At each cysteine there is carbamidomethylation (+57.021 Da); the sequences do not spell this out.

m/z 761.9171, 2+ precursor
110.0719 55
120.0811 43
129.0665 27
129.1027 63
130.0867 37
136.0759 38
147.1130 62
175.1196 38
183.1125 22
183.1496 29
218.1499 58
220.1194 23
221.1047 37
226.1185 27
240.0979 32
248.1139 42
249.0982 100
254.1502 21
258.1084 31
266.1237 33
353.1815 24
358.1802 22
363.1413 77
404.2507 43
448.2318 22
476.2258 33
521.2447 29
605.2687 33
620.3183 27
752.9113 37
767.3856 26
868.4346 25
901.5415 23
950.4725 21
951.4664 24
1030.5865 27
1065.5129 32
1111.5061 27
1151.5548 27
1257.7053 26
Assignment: QHNLELEAALSVAK
Certainty: very likely, 90%
Other contenders: n/a
Modified residues: none
Calculated monoisotopic mass: 1521.8151 Da
Matched intensity: 53%
Backbone bonds with an ion: 6 of 13
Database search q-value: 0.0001
Order not shown by the fragments: Q1-H2, N3-L4, L6-L10, S11-V12
Ion assignments:
b2-NH3 249.0982
b3-NH3 363.1413
y1-H2O 129.1027
y1 147.1130
y2 218.1499
imm H 110.0719
y4 404.2507
b2-H2O 248.1139
precursor-H2O++ 752.9113
y1-NH3 130.0867
b2 266.1237
b5-NH3 605.2687
b4-NH3 476.2258
y10 1030.5865
y12 1257.7053
y9 901.5415

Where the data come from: Species listed for the study: Caenorhabditis elegans and Homo sapiens. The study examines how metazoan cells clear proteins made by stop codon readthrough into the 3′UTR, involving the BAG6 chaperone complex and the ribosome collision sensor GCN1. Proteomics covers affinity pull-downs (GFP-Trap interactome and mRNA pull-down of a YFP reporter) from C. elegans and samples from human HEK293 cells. Proteins were cut into peptides with trypsin. MS instrument: Q Exactive HF | fragmentation: HCD.